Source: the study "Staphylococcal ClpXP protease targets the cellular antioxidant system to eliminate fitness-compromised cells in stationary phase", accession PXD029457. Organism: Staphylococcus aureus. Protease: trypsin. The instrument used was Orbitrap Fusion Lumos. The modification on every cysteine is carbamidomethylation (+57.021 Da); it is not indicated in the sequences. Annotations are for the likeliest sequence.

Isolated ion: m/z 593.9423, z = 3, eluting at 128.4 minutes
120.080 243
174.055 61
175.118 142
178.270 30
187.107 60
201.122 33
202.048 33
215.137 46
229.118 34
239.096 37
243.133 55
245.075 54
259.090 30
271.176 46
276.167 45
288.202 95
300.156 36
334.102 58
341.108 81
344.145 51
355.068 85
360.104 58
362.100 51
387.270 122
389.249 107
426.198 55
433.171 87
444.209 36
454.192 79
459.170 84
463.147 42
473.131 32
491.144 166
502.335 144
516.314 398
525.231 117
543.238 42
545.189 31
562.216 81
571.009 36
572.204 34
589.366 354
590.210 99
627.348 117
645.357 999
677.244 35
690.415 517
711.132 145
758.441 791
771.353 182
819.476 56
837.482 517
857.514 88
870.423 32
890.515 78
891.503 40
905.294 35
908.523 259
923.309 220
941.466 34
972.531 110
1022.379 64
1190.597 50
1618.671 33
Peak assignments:
* 175.118 = y1 +R
* 288.202 = y2 +I
* 387.270 = y3 +V
* 516.314 = y4 +E
* 645.357 = y5 +E
* 758.441 = y6 +L
* 857.514 = y7 +V
* 972.531 = y8 +D
* 1190.597 = y9 +W[Dioxidation]
* 362.100 = b3 +MDD
* 491.144 = b4 +E
* 590.210 = b5 +V
* 923.309 = b7 +W[Dioxidation]D
* 1022.379 = b8 +V
* 271.176 = y2-NH3
* 627.348 = y5-H2O
* 473.131 = b4-H2O
* 572.204 = b5-H2O
* 905.294 = b7-H2O
* 334.102 = a3
* 463.147 = a4
* 562.216 = a5
* 201.122 = EV-CO internal
* 215.137 = LE-CO internal
* 229.118 = EV internal
* 243.133 = LE internal
* 245.075 = DE internal
* 259.090 = EE internal
* 344.145 = DEV internal
* 360.104 = DDE internal
* 433.171 = VW[Dioxidation]D internal
* 459.170 = DDEV internal
Best candidate: MDDEVW[Dioxidation]DVLEEVIR
How sure: 0.90
Mods: dioxidation on W6
Calculated monoisotopic mass: 1778.8033 Da
Precursor error: +1.0 ppm
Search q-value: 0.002
Measured neutral mass: 1778.805 Da
Stretches of unproven order: M1-D3